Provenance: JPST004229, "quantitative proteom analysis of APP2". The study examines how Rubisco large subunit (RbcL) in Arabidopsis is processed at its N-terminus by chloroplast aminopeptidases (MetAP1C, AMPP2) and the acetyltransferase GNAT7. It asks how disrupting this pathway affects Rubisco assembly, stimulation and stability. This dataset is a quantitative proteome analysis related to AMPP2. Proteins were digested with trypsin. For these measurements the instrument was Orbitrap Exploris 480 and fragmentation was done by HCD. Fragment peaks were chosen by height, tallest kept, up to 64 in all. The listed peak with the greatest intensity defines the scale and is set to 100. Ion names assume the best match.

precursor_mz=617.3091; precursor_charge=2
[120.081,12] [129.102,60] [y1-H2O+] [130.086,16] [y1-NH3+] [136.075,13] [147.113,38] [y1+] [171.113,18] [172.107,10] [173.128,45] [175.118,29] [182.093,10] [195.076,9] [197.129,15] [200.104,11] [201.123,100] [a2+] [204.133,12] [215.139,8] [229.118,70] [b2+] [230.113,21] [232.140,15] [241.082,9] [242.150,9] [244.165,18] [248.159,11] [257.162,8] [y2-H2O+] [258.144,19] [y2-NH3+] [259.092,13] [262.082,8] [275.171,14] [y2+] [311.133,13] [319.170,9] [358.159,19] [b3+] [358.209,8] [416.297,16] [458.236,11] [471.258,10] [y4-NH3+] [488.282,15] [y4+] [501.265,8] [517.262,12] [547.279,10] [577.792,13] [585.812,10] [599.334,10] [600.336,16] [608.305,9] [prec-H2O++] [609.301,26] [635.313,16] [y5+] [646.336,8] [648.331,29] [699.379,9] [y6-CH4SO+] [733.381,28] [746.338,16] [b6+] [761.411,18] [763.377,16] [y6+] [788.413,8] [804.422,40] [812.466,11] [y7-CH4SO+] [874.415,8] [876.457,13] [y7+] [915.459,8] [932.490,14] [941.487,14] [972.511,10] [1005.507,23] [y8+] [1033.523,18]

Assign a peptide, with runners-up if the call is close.
VEELQM(+15.99)NVQK
Confidence in the match: 99%
Apparently also in the isolation window: QAQM(+15.99)ITEVSGR (2+), giving y1+ 175.118, b2+ 200.104, y2+ 232.140, y3+ 319.170, y5+ 547.279, y6+ 648.331, y7+ 761.411